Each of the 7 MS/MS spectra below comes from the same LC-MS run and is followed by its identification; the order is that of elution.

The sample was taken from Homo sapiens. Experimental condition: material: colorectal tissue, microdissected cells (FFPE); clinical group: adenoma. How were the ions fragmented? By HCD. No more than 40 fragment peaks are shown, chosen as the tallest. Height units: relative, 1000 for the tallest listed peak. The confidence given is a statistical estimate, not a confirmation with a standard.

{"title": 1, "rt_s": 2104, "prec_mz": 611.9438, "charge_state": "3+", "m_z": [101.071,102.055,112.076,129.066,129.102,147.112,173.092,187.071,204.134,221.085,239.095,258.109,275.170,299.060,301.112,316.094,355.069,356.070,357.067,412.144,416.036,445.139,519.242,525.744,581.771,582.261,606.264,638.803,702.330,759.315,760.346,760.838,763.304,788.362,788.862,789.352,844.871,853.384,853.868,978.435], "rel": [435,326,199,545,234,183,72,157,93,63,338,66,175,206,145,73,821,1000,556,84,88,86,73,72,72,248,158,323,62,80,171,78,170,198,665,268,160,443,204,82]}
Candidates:
1) GAEGDQINASKN[Deamidated]EEDAGK [98%]
Molecular formula: C72H116N22O34 | Theoretical neutral mass: 1832.8024 Da | Backbone bonds with an ion: 11 of 17
Fragment assignments:
  101.071 a(2)
  102.055 E immonium
  129.066 b(2)
  129.102 y(1)-H2O
  147.112 y(1)
  187.071 internal-EG
  204.134 y(2)
  258.109 b(3)
  275.170 y(3)
  301.112 internal-GDQ
  412.144 b(5)-H2O
  519.242 y(5)
  582.261 y(11)^2+
  606.264 parent-NH3^3+
  638.803 y(12)^2+
  760.346 y(14)^2+
  763.304 y(7)
  788.862 y(15)^2+
  844.871 y(16)-NH3^2+
  853.384 y(16)^2+
  978.435 y(9)

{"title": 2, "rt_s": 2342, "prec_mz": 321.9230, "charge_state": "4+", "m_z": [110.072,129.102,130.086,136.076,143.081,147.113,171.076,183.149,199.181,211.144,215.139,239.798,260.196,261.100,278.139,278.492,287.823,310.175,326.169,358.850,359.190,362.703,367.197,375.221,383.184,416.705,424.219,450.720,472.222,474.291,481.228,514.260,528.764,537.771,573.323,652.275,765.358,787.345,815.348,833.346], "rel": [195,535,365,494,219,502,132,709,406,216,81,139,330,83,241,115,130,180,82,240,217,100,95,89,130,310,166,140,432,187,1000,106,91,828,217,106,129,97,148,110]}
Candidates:
1) PIIEDRHGGYK [99%]
Molecular formula: C57H89N17O17 | Theoretical neutral mass: 1283.6622 Da | Backbone bonds with an ion: 9 of 10
Fragment assignments:
  110.072 H immonium
  129.102 y(1)-H2O
  130.086 y(1)-NH3
  136.076 Y immonium
  147.113 y(1)
  183.149 a(2)
  211.144 b(2)
  239.798 y(6)^3+
  278.139 y(7)^3+
  287.823 b(7)^3+
  310.175 y(2)
  358.850 y(9)^3+
  359.190 y(6)^2+
  362.703 b(6)^2+
  367.197 y(3)
  416.705 y(7)^2+
  424.219 y(4)
  472.222 y(8)-H2O^2+
  481.228 y(8)^2+
  514.260 internal-IEDR
  528.764 y(9)-H2O^2+
  537.771 y(9)^2+

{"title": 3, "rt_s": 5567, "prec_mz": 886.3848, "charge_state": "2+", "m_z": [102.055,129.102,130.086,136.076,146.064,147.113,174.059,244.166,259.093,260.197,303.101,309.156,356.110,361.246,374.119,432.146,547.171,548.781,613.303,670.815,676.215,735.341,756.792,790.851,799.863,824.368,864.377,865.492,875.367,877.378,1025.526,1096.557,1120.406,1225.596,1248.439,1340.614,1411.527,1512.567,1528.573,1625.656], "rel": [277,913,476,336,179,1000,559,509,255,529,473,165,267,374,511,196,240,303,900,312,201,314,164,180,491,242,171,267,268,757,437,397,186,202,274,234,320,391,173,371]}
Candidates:
1) [Acetyl]-MEEDEAC[Carbamidomethyl]GRQYTLK [99%]
Molecular formula: C72H114N20O28S2 | Theoretical neutral mass: 1770.7553 Da | Backbone bonds with an ion: 11 of 13
Fragment assignments:
  102.055 E immonium
  129.102 y(1)-H2O
  130.086 y(1)-NH3
  136.076 Y immonium
  146.064 a(1)
  147.113 y(1)
  174.059 b(1)
  259.093 internal-EE
  260.197 y(2)
  303.101 b(2)
  356.110 internal-EED-H2O
  361.246 y(3)
  374.119 internal-EED
  432.146 b(3)
  547.171 b(4)
  548.781 y(9)^2+
  613.303 y(10)^2+
  670.815 y(11)^2+
  676.215 b(5)
  735.341 y(12)^2+
  756.792 b(12)^2+
  790.851 y(13)-H2O^2+
  799.863 y(13)^2+
  865.492 y(7)
  877.378 parent-H2O^2+
  1025.526 y(8)
  1096.557 y(9)
  1120.406 b(9)
  1225.596 y(10)
  1340.614 y(11)
  1411.527 b(11)
  1512.567 b(12)
  1625.656 b(13)

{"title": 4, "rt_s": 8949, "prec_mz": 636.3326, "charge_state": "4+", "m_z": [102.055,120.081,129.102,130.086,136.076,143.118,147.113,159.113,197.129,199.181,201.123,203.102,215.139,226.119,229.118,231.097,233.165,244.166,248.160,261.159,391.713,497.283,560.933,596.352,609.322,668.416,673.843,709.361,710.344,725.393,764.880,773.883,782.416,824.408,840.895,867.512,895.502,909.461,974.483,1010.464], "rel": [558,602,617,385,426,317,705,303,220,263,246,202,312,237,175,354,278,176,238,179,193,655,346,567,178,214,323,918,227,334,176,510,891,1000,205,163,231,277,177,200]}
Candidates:
1) ARTPAVEGLTEAEEEELRAELTK [99%]
Molecular formula: C107H180N30O41 | Theoretical neutral mass: 2541.2922 Da | Backbone bonds with an ion: 11 of 22
Fragment assignments:
  102.055 E immonium
  129.102 y(1)-H2O
  130.086 y(1)-NH3
  147.113 y(1)
  197.129 internal-LT-H2O
  201.123 internal-VE-CO
  203.102 internal-TE-CO
  215.139 internal-LT
  229.118 internal-VE
  231.097 internal-TE
  248.160 y(2)
  391.713 b(8)^2+
  497.283 b(5)
  596.352 b(6)
  609.322 y(10)^2+
  673.843 y(11)^2+
  709.361 y(12)^2+
  725.393 b(7)
  764.880 y(13)-H2O^2+
  773.883 y(13)^2+
  782.416 b(8)
  824.408 y(14)^2+
  895.502 b(9)
  909.461 y(16)^2+

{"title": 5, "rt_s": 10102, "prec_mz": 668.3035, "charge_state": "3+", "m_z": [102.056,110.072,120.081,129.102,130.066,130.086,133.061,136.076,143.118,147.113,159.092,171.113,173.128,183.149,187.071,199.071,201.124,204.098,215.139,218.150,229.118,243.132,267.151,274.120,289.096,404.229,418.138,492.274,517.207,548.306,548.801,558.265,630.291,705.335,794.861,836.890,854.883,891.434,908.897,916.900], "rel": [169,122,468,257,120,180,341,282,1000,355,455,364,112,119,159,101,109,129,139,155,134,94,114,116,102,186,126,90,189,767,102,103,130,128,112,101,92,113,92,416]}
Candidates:
1) AVDESNDHMLSVWDWAK [90%]
Molecular formula: C88H127N23O29S | Theoretical neutral mass: 2001.8891 Da | Backbone bonds with an ion: 7 of 16
Fragment assignments:
  102.056 E immonium
  110.072 H immonium
  129.102 y(1)-H2O
  130.086 y(1)-NH3
  143.118 a(2)
  147.113 y(1)
  159.092 W immonium
  171.113 b(2)
  201.124 y(2)-NH3
  218.150 y(2)
  404.229 y(3)
  705.335 y(5)
  794.861 y(13)^2+
  891.434 y(7)
  916.900 y(15)^2+

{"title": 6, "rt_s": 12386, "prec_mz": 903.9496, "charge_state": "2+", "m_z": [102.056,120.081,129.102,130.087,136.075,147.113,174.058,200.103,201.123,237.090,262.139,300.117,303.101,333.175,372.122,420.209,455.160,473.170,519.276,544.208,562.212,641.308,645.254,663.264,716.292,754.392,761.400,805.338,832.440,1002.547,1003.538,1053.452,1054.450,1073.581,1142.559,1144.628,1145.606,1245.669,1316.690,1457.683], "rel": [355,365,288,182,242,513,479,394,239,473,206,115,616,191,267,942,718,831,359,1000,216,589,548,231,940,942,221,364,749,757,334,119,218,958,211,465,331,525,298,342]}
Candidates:
1) [Acetyl]-MESTATAAVAAELVSADK [90%]
Molecular formula: C75H127N19O30S | Theoretical neutral mass: 1805.8717 Da | Backbone bonds with an ion: 14 of 17
Fragment assignments:
  102.056 E immonium
  129.102 y(1)-H2O
  130.087 y(1)-NH3
  147.113 y(1)
  174.058 b(1)
  262.139 y(2)
  303.101 b(2)
  333.175 y(3)
  372.122 b(3)-H2O
  420.209 y(4)
  473.170 b(4)-H2O
  519.276 y(5)
  544.208 b(5)-H2O
  562.212 b(5)
  645.254 b(6)-H2O
  663.264 b(6)
  716.292 b(7)-H2O
  761.400 y(7)
  805.338 b(8)
  832.440 y(8)
  1002.547 y(10)
  1073.581 y(11)
  1144.628 y(12)
  1245.669 y(13)
  1316.690 y(14)

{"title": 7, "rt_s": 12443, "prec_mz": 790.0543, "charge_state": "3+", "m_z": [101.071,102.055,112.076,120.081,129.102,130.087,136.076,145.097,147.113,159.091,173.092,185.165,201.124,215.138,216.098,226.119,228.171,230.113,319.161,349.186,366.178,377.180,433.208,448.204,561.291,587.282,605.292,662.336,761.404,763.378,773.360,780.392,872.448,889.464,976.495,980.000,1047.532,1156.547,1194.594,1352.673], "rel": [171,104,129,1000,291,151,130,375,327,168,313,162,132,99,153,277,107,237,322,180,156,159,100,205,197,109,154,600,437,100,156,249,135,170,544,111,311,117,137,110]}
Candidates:
1) TAGFLDWPQGTFASQVTLEGDK [99%]
Molecular formula: C107H158N26O35 | Theoretical neutral mass: 2367.1383 Da | Backbone bonds with an ion: 15 of 21
Fragment assignments:
  101.071 Q immonium
  102.055 E immonium
  120.081 F immonium
  129.102 y(1)-H2O
  130.087 y(1)-NH3
  145.097 a(2)
  147.113 y(1)
  159.091 W immonium
  173.092 b(2)
  201.124 internal-VT
  215.138 internal-TL
  216.098 internal-SQ
  226.119 internal-PQ
  230.113 b(3)
  319.161 y(3)
  349.186 a(4)
  377.180 b(4)
  433.208 internal-GFLD
  448.204 y(4)
  561.291 y(5)
  587.282 b(6)-H2O
  605.292 b(6)
  662.336 y(6)
  761.404 y(7)
  773.360 b(7)-H2O
  780.392 y(15)-H2O^2+
  889.464 y(8)
  976.495 y(9)
  1047.532 y(10)
  1156.547 b(11)-H2O
  1194.594 y(11)
  1352.673 y(13)